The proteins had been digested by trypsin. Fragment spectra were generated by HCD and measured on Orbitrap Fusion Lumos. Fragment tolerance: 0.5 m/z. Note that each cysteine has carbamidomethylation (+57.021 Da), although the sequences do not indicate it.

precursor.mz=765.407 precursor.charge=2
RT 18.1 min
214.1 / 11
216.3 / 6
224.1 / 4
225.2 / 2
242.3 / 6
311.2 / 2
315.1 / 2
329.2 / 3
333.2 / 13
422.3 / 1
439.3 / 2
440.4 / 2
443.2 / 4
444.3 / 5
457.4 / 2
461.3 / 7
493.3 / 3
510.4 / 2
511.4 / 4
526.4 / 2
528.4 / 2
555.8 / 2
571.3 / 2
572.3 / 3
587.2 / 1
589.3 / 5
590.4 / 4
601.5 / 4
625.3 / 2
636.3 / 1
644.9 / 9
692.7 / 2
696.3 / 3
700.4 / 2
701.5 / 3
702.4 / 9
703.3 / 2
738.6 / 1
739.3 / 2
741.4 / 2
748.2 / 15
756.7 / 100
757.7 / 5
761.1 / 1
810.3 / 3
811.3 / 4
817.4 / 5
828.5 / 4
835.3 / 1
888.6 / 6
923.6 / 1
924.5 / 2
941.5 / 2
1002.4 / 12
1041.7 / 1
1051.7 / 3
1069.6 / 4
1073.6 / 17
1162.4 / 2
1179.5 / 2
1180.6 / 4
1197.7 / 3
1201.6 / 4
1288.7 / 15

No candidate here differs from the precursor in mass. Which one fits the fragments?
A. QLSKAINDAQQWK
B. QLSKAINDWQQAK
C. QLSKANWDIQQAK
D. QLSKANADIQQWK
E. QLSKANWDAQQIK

Candidate D. Ion types: b and y; matched: 18 for A, 12 for B, 17 for C, 23 for D and 18 for E.

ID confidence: high
Peak identities:
214.1  a2
224.1  b2-H2O
242.3  b2
311.2  b3-H2O
329.2  b3
333.2  y2
439.3  b4-H2O
443.2  y3-H2O
444.3  y3-NH3
461.3  y3
511.4  b5-NH3
528.4  b5
572.3  y4-NH3
589.3  y4
601.5  y10++
625.3  b6-NH3
644.9  y11++
696.3  b7-NH3
701.5  y12++
702.4  y5
703.3  y5 13C
756.7  parent-H2O++
811.3  b8-NH3
817.4  y6
828.5  b8
888.6  y7
941.5  b9
1002.4  y8
1051.7  b10-H2O
1069.6  b10
1073.6  y9
1180.6  b11-NH3
1197.7  b11
1201.6  y10
1288.7  y11